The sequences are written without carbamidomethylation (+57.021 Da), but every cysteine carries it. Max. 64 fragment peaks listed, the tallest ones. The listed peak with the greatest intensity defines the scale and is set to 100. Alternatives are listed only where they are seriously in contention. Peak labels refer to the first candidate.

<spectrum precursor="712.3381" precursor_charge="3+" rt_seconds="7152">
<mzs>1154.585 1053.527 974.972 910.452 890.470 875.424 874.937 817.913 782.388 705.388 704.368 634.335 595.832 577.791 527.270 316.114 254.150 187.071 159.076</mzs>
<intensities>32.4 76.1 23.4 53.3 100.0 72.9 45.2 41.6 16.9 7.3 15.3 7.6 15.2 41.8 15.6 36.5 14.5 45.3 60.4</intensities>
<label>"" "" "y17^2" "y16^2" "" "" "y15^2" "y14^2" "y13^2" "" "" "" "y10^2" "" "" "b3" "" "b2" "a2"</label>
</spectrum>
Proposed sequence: DAEANAEEDRKFEELAAAR
Assignment confidence: 90%
Precursor error: -0.1 ppm
Explained intensity: 47%
Bond coverage: 6 of 18
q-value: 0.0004
From protein: Chaperone protein DnaK (dnaK, Q88DU2)
Observed mass: 2133.992 Da

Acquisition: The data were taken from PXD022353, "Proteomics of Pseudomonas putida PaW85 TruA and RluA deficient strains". Derived from Pseudomonas putida KT2440. Sample details: strain: PaW85 (KT2440 isogenic); material: whole cells; genotype: truA deletion; medium: M9 glucose + casamino acids; time: mid-log phase. Digestion of the proteins employed trypsin. These spectra were measured on LTQ Orbitrap XL.